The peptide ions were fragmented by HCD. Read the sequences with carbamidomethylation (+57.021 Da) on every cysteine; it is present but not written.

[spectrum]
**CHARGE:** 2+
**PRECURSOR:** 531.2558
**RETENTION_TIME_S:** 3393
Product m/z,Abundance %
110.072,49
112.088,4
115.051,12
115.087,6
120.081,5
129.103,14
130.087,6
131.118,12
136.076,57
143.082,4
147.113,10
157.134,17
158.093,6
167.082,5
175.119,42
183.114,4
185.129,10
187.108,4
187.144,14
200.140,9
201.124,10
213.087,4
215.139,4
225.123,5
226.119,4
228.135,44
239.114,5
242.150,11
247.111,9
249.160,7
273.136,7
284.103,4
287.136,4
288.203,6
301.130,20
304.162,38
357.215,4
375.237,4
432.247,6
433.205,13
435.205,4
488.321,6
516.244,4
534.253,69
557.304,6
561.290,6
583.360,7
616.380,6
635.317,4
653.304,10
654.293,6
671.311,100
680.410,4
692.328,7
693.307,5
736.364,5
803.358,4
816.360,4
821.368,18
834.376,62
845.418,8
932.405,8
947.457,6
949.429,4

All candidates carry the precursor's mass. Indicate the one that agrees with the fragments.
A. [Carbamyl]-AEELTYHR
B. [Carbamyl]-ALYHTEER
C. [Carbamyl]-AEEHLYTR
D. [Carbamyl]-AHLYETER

Choose B, [Carbamyl]-ALYHTEER.

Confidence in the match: 0.99
Interpreted peaks: 175.12 = y1 | 304.16 = y2 | 433.21 = y3 | 534.25 = y4 | 671.31 = y5 | 834.38 = y6 | 947.46 = y7 | 115.05 = b1 | 228.14 = b2 | 158.09 = y1-NH3 | 287.14 = y2-NH3 | 516.24 = y4-H2O | 653.30 = y5-H2O | 816.36 = y6-H2O | 200.14 = a2 | 239.11 = int. HT | 273.14 = int. YH-CO | 301.13 = int. YH | 110.07 = imm. H | 112.09 = imm. R-NH3 | 136.08 = imm. Y